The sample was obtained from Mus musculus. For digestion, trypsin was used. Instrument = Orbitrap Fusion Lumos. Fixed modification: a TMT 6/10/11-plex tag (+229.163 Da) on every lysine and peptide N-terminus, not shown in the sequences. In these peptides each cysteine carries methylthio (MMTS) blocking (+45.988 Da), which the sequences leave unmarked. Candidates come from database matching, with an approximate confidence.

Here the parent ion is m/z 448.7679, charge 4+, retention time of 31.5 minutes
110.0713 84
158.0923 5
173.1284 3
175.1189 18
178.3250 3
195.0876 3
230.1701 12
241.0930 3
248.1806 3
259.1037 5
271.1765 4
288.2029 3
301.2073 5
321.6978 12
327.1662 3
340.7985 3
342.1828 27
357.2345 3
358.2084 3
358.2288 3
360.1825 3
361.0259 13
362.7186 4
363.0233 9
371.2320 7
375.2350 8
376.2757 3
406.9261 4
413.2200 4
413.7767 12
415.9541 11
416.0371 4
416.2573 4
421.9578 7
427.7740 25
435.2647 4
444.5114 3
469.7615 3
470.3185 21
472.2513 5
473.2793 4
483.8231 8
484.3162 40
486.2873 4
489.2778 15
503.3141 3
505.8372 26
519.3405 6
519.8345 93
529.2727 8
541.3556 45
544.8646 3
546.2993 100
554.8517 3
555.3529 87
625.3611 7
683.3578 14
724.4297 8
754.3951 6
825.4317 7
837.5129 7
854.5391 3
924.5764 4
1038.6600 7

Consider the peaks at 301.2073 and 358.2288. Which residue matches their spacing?
The residue matching the gap of 57.0215 is glycine (G), residue mass 57.0215.

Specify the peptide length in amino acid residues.
15 residues long.

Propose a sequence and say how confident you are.
AGQRVLIAAHGNSLR
Reliability: 99%

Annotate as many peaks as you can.
546.30: y5
519.83: b8++
555.35: b9++
110.07: Imm-H
484.32: b7++
342.18: y6++
427.77: b6++
175.12: y1
489.28: y4
683.36: y6
230.17: tag ion
321.70: b4++
529.27: y5-NH3
724.43: b5-NH3
375.24: y3
625.36: b4-NH3
371.23: b5++
837.51: b6-NH3
1038.66: b8
825.43: y8
754.40: y7
301.21: b1
158.09: y1-NH3
259.10: int GNS
472.25: y4-NH3
271.18: y2-NH3
413.22: y8++
416.26: b10+++
362.72: b5-NH3++
435.26: b11+++
486.29: b3
473.28: b12+++
854.54: b6
358.23: b2
241.09: int GNS-H2O
469.76: y9++
444.51: precursor-NH3++++
195.09: int HG
288.20: y2
358.21: y3-NH3

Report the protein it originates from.
Phosphoglycerate mutase 2 (Pgam2, O70250), residues 177 to 191.

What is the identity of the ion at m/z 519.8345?
Peak at m/z 519.8345, assigned b8++: the first 8 residues (AGQRVLIA), charge 2+.